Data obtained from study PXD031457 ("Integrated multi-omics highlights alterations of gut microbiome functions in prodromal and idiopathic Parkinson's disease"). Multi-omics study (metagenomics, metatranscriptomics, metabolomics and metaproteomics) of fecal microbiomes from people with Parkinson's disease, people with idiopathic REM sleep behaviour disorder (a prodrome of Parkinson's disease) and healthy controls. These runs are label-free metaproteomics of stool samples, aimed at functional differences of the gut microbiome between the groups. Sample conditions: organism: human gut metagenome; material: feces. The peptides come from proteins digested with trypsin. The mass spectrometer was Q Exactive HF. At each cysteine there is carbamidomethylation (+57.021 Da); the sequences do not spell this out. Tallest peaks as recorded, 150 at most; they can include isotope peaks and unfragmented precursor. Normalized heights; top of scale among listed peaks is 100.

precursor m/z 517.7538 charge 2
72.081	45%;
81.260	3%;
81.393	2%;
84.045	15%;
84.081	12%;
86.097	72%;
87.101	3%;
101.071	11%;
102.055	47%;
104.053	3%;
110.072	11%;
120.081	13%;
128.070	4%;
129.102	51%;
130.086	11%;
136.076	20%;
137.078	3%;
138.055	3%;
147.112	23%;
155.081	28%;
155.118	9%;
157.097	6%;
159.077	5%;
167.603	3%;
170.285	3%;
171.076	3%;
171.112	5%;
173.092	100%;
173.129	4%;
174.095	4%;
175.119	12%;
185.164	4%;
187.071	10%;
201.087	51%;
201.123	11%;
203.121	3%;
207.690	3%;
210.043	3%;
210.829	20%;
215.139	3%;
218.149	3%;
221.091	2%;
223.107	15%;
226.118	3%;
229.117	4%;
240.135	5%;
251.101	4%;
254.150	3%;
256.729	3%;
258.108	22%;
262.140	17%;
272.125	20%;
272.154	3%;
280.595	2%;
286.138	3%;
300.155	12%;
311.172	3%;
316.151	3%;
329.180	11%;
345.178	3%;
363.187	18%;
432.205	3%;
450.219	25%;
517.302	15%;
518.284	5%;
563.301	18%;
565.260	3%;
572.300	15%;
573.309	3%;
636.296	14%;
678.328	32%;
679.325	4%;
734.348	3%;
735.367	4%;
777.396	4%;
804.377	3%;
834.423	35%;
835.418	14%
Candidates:
1. AEGVDLSTDK, 99%
Modifications: none
Chemical formula: C42H71N11O19
Matched intensity: 69%
Backbone bonds with an ion: 8 of 9
Measured neutral mass: 1033.493 Da
Interpreted peaks:
* 72.081 = immonium V
* 84.045 = immonium E-18
* 84.081 = immonium K-17
* 86.097 = immonium L/I
* 87.101 = immonium L/I iso1
* 102.055 = immonium E
* 129.102 = y1-18
* 130.086 = y1-17
* 147.112 = y1
* 157.097 = internal GV
* 159.077 = internal EG-28
* 173.092 = a2
* 173.129 = internal LS-28
* 174.095 = a2 iso1
* 187.071 = internal EG
* 201.087 = b2
* 201.123 = internal LS
* 229.117 = internal DL
* 258.108 = b3
* 262.140 = y2
* 272.125 = internal GVD
* 286.138 = internal EGV
* 316.151 = internal DLS
* 345.178 = y3-18
* 363.187 = y3
* 432.205 = y4-18
* 450.219 = y4
* 563.301 = y5
* 678.328 = y6
* 777.396 = y7
* 834.423 = y8
* 835.418 = y8 iso1